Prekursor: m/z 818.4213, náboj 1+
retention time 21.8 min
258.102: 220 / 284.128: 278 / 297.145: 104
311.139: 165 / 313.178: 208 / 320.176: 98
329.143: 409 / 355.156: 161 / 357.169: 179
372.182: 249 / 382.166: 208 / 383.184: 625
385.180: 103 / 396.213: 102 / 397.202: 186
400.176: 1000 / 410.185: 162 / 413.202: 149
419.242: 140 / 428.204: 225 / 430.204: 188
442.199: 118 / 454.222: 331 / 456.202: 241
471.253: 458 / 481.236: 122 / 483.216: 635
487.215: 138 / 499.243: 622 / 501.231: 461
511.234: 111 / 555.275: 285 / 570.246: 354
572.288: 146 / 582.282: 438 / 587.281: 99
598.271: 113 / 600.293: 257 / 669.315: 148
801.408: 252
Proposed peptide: GEAAAVTSL
Assignment confidence: 65%
Close rivals: AQEAVTLS - 20%; DVNAVTTV - 10%
Measured neutral mass: 817.414 Da
Peak labels, taking the likeliest candidate: 400.176 -> b5; 499.243 -> b6; 471.253 -> a6; 582.282 -> b7-H2O; 329.143 -> b4; 600.293 -> b7; 372.182 -> a5; 258.102 -> b3; 313.178 -> AAAV internal; 382.166 -> b5-H2O; 669.315 -> b8-H2O; 572.288 -> a7; 419.242 -> y4; 481.236 -> b6-H2O; 320.176 -> y3

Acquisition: The specimen is from Homo sapiens. Recorded for this sample: material: pleural effusion cells; clinical group: epithelioid malignant pleural mesothelioma; extract: HLA class I peptides (W6/32 immunoprecipitation). The experiment did not involve protease digestion of the sample. MS used: Bruker Daltonics timsTOF series.